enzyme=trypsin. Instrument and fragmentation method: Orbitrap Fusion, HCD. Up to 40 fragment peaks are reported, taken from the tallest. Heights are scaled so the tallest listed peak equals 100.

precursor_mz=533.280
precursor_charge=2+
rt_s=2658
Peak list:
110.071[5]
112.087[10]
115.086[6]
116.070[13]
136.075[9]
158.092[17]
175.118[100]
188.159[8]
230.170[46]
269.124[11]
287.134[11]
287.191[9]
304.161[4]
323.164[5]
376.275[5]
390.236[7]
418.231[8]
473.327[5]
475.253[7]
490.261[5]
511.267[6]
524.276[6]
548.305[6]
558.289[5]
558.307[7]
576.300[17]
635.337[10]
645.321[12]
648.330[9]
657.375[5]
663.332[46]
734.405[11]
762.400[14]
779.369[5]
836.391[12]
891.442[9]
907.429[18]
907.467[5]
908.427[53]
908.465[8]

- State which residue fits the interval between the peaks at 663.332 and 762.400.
  The gap equals 99.068 and corresponds to valine (V), which has a residue mass of 99.068.

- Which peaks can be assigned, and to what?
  {"y1 +R": 175.118, "y2 +E": 304.161, "y4 +SV": 490.261, "y6 +GT": 648.330, "y7 +M": 779.369, "b1 +[TMT6plex]-G": 287.191, "b2 +M": 418.231, "b3 +G": 475.253, "b4 +T": 576.300, "b5 +S": 663.332, "b6 +V": 762.400, "b7 +E": 891.442, "y1-NH3": 158.092, "y2-NH3": 287.134, "b4-H2O": 558.289, "b5-H2O": 645.321, "a2": 390.236, "a4": 548.305, "a5": 635.337, "a6": 734.405, "prec-H2O^2+": 524.276, "R-NH3 immonium": 112.087, "cleaved tag": 230.170}

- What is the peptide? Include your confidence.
  1) [TMT6plex]-GMGTSVER (confidence 99%)